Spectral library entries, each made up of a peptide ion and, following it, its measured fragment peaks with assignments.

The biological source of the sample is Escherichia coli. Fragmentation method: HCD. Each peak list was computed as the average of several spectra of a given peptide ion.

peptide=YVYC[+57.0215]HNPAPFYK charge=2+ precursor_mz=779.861
(110.071 35) <imm. H>
(120.081 21) <imm. F>
(129.102 58) <y_1-H2O>
(130.086 38) <y_1-NH3>
(133.043 21) <imm. C(cam)>
(136.076 100) <imm. Y>
(147.113 75) <y_1>
(169.133 14)
(175.119 27)
(181.097 9)
(197.129 11)
(200.139 14)
(213.069 9)
(217.082 51)
(217.133 18)
(218.151 14)
(223.155 10)
(230.095 10)
(235.144 67) <a_2>
(244.165 12)
(245.128 24) <b_2-H2O>
(251.150 12)
(252.110 14) <int(HN)>
(263.139 35) <b_2>
(310.176 44) <y_2>
(316.150 44)
(343.234 37)
(405.159 32)
(408.193 11) <b_3-H2O>
(426.202 9) <b_3>
(487.248 9) <y_8^2>
(554.298 62) <y_4>
(567.263 9) <y_9^2>
(575.200 14) <int(YC[+57.0215]HN)>
(648.795 21) <y_10^2>
(657.357 13)
(675.361 10)
(715.387 17)
(722.388 45) <y_6>
(726.025 11)
(726.360 16)
(743.296 9)
(743.891 10)
(747.403 28)
(762.392 12)
(770.392 9)
(770.905 17)
(771.408 20)
(771.895 9)
(773.365 10)
(773.696 16)
(774.031 14)
(828.946 10)
(836.430 18) <y_7>
(837.313 20)
(869.429 9)
(886.456 14)
(966.474 18)
(973.488 16) <y_8>
(997.441 9)
(1005.424 19) <b_8>
(1040.006 13)
(1133.512 9) <y_9>
(1296.587 16) <y_10>
Assignment confidence: confident

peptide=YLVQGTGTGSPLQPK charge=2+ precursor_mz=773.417
(101.071 8) <imm. Q>
(110.072 9)
(117.103 6)
(129.102 14) <y_1-H2O>
(130.086 5) <y_1-NH3>
(136.076 35) <imm. Y>
(147.113 10) <y_1>
(175.120 9)
(185.165 3) <int(LV-CO)>
(186.088 5) <int(QG)>
(211.108 5)
(211.144 5) <int(PL)>
(213.160 3) <int(LV)>
(226.156 9) <y_2-H2O>
(228.135 21) <int(VQ)>
(244.166 65) <y_2>
(249.160 68) <a_2>
(277.155 100) <b_2>
(285.157 4) <int(VQG)>
(341.220 4) <int(LVQ)>
(354.214 5) <y_3-H2O>
(355.198 8) <y_3-NH3>
(358.210 6) <b_3-H2O>
(372.225 6) <y_3>
(376.224 15) <b_3>
(393.251 5)
(410.166 7)
(428.178 20)
(504.283 5) <b_4>
(567.800 4)
(568.296 5)
(576.804 15) <y_12-H2O^2>
(582.362 25) <y_5>
(585.809 6) <y_12^2>
(617.827 4)
(626.337 5) <y_13-H2O^2>
(669.394 6) <y_6>
(726.416 17) <y_7>
(764.385 9)
(781.384 7)
(827.462 10) <y_8>
(884.484 29) <y_9>
(985.532 16) <y_10>
(1024.540 10) <y_11-H2O>
(1042.554 64) <y_11>
(1152.600 6) <y_12-H2O>
(1153.588 19) <y_12-NH3>
(1170.613 23) <y_12>
(1269.678 13) <y_13>
Assignment confidence: confident

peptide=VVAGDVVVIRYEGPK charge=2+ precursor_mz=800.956
(90.095 27)
(101.071 16)
(102.055 8) <imm. E>
(110.071 57)
(120.081 21)
(127.086 11)
(129.066 11)
(129.102 55) <y_1-H2O>
(130.086 11) <y_1-NH3>
(136.075 52) <imm. Y>
(137.116 22)
(141.102 13)
(143.118 10)
(147.112 13) <y_1>
(155.081 11)
(157.097 9)
(159.076 14)
(167.092 17)
(169.097 13)
(169.133 7)
(171.112 14)
(171.149 100) <a_2>
(173.128 9)
(175.118 19)
(183.149 18)
(185.092 12)
(185.127 20)
(187.107 9)
(187.144 10)
(197.128 15)
(199.144 66) <b_2>
(201.123 9)
(211.144 15)
(215.138 12)
(226.118 8)
(227.102 7)
(228.134 9) <int(VAG)>
(235.118 14)
(244.092 31) <int(AGD)>
(244.165 11) <y_2>
(272.123 8) <int(GDV)>
(272.160 19)
(292.140 13)
(301.186 25) <y_3>
(315.165 16)
(388.229 21)
(414.233 9)
(593.291 9) <y_5>
(631.316 9)
(749.391 11) <y_6>
(813.419 16)
(857.409 45)
(862.477 17) <y_7>
(932.518 8)
(958.456 14)
(961.545 30) <y_8>
(1060.613 34) <y_9>
(1071.538 8)
(1159.687 15) <y_10>
(1168.593 46)
(1274.685 10)
(1331.734 13) <y_12>
(1402.766 24) <y_13>
(1403.769 24) <y_13 iso1>
Assignment confidence: confident

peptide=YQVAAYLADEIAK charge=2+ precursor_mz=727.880
(120.081 8)
(129.102 7) <y_1-H2O>
(130.086 3) <y_1-NH3>
(136.076 100) <imm. Y>
(147.044 3)
(147.113 6) <y_1>
(164.071 1)
(171.113 4) <int(VA)>
(173.128 3)
(181.061 4)
(181.097 47)
(183.113 3)
(187.144 4)
(200.139 7) <y_2-H2O>
(201.123 3) <y_2-NH3>
(207.113 3) <int(AY-CO)>
(218.150 7) <y_2>
(219.150 4)
(228.134 4) <int(QV)>
(235.107 3) <int(AY)>
(242.150 5) <int(VAA)>
(247.144 2)
(249.160 2)
(258.077 5)
(264.135 4) <a_2>
(275.103 19) <b_2-NH3>
(282.145 2)
(292.129 88) <b_2>
(299.171 3) <int(QVA)>
(300.155 2) <int(LAD)>
(302.521 4)
(303.176 3)
(306.145 5) <int(AAY)>
(316.113 3) <int(ADE)>
(331.234 6) <y_3>
(353.182 4)
(358.163 3) <int(DEI)>
(391.196 14) <b_3>
(442.269 3) <y_4-H2O>
(445.207 2) <b_4-NH3>
(460.276 10) <y_4>
(462.233 2) <b_4>
(488.253 3)
(490.264 3)
(500.234 3)
(516.245 4) <b_5-NH3>
(575.301 8) <y_5>
(592.261 3)
(605.291 2)
(637.342 2) <y_12-H2O^2>
(646.341 14) <y_6>
(663.302 4)
(709.336 4)
(734.334 6)
(759.425 13) <y_7>
(833.401 4)
(922.488 16) <y_8>
(993.527 17) <y_9>
(1064.562 27) <y_10>
(1163.632 24) <y_11>
(1274.656 3) <y_12-NH3>
Assignment confidence: confident